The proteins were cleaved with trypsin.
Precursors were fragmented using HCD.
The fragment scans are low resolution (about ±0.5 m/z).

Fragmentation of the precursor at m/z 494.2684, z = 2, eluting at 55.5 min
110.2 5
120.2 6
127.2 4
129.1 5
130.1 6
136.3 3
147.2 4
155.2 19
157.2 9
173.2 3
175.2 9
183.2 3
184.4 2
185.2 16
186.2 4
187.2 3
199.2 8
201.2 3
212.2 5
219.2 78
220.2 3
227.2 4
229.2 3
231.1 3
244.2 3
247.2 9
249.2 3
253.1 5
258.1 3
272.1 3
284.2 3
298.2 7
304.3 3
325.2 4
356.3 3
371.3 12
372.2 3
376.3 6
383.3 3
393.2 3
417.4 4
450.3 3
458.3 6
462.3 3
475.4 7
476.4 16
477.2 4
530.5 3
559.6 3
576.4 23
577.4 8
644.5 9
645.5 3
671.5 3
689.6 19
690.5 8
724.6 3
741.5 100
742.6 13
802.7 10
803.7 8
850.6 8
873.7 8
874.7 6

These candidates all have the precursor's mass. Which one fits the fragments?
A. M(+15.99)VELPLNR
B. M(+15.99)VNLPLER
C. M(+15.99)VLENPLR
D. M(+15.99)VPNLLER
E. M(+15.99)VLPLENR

D (M(+15.99)VPNLLER). How many b and y ions match? 5 for A, 7 for B, 4 for C, 9 for D and 4 for E.

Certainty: near certain, 99%
What each peak is: 120.2 [a1+], 157.2 [y1-H2O+], 175.2 [y1+], 219.2 [a2+], 229.2 [b2-H2O+], 247.2 [b2+], 304.3 [y2+], 371.3 [y6++], 417.4 [y3+], 458.3 [b4+], 530.5 [y4+], 644.5 [y5+], 645.5 [y5+ M+1], 741.5 [y6+], 742.6 [y6+ M+1]